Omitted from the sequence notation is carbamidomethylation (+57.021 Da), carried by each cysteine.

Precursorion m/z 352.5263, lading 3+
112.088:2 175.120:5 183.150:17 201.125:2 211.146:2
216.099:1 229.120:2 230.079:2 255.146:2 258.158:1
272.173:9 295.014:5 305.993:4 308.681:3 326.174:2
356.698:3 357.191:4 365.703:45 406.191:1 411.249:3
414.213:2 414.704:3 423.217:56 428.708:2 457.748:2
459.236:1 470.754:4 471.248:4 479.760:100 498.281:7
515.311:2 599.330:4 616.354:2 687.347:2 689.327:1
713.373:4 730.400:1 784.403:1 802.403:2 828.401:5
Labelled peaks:
112.09 imm R-17
175.12 y1
183.15 a2
201.13 int(LD-28)
211.15 b2
216.10 int(NT)
229.12 int(LD)
230.08 int(DN)
255.15 y2-17
258.16 y4(2+)
272.17 y2
308.68 y5(2+)
326.17 b3
356.70 y6-18(2+)
357.19 y6-17(2+)
365.70 y6(2+)
411.25 y3-17
414.21 y7-18(2+)
414.70 y7-17(2+)
423.22 y7(2+)
459.24 int(NTSR)
470.75 y8-18(2+)
471.25 y8-17(2+)
479.76 y8(2+)
498.28 y4-17
515.31 y4
599.33 y5-17
616.35 y5
713.37 y6-17
730.40 y6
784.40 b7
828.40 y7-17
Plausible peptides:
1. PLDNTSRPR	very high
Modifications: none
Calculated monoisotopic mass: 1054.5520 Da
Intensity explained: 94%
Organism: Homo sapiens

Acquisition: Species of origin: Homo sapiens. Fragmentation was done with HCD.